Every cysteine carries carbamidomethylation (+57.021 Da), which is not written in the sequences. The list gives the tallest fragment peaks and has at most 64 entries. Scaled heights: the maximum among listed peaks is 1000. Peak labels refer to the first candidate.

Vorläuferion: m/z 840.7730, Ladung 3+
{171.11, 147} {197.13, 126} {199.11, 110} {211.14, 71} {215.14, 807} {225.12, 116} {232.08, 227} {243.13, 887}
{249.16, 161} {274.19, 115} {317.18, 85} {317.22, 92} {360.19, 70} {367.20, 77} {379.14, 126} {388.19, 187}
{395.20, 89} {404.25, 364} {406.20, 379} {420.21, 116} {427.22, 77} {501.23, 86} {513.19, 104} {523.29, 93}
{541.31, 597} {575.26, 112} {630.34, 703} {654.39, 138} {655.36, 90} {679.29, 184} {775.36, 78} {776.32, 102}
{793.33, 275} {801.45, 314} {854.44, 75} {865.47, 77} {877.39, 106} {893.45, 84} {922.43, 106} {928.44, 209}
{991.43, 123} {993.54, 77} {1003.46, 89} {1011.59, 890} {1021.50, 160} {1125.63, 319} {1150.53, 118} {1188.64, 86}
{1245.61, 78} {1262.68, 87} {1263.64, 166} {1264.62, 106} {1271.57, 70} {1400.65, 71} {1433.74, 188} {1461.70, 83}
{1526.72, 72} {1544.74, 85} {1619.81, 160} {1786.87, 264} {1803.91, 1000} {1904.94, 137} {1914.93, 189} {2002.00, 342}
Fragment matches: 317.22 y3 +GLK, 404.25 y4 +S, 541.31 y5 +H, 654.39 y6 +I, 801.45 y7 +F, 1011.59 y9 +PI, 1125.63 y10 +N, 1262.68 y11 +H, 1433.74 y13 +GN, 1619.81 y14 +W, 1803.91 y16 +PS, 1904.94 y17 +T, 2002.00 y18 +P, 243.13 b2 +EL, 406.20 b3 +Y, 523.29 y5-18, 1786.87 y16-17, 893.45 y16-18^2, 225.12 b2-18, 388.19 b3-18, 215.14 a2, 679.29 internal PSWGNH
Proposed peptide: ELYLPTPSWGNHNPIFIHSGLK
Estimated probability: 99%
Alternatives: n/a
Elemental formula: C119H174N30O31
Calculated mass: 2519.2961 Da
Error: +0.4 ppm
Matched intensity: 59%
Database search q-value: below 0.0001
Order not shown by the fragments: E1-L2, P7-S8, G10-N11, P14-I15, G20-K22

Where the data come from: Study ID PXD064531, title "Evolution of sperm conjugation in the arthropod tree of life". Sample conditions: organism: Cuerna striata; material: spermatostyles (pooled from several males); extract: SDS-PAGE gel slice, in-gel tryptic digest; fraction: gel slice 4. Digestion protease: trypsin. MS/MS acquired on Orbitrap Fusion Lumos.